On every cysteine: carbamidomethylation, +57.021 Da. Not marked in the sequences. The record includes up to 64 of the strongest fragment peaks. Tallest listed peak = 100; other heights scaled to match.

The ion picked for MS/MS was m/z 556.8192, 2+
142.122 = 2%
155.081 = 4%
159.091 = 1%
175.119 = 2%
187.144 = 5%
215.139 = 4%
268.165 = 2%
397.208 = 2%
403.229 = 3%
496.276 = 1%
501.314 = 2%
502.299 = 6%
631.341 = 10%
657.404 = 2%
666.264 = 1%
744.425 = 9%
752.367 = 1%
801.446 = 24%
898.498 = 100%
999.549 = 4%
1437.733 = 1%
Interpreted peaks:
  175.119 y1
  403.229 y3
  502.299 y4
  631.341 y5
  744.425 y6
  801.446 y7
  898.498 y8
  999.549 y9
  215.139 b2
  187.144 a2
  155.081 internal PG
  268.165 internal PGL
  397.208 internal PGLE
  496.276 internal PGLEV
Best match: ITPGLEVVER
Posterior probability: 0.99
Alternative assignments: none close
Precursor error: +0.1 ppm

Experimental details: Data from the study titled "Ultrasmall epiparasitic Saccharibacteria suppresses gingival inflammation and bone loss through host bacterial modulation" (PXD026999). This sample is of Schaalia odontolytica origin. The study asks how association with the ultrasmall epibiont Saccharibacteria (TM7) changes its host bacterium Schaalia odontolytica XH001 and its ability to induce periodontal inflammation. Cell wall proteomes of XH001 cultures with and without the TM7 epibiont (5 biological replicates each) were compared by nanoLC-MS/MS. Experimental condition: material: cell wall; medium: brain heart infusion (BHI) broth; time: 24 h growth; extract: mutanolysin-released cell wall proteins. Digestion enzyme: trypsin. The instrument used was Orbitrap Fusion.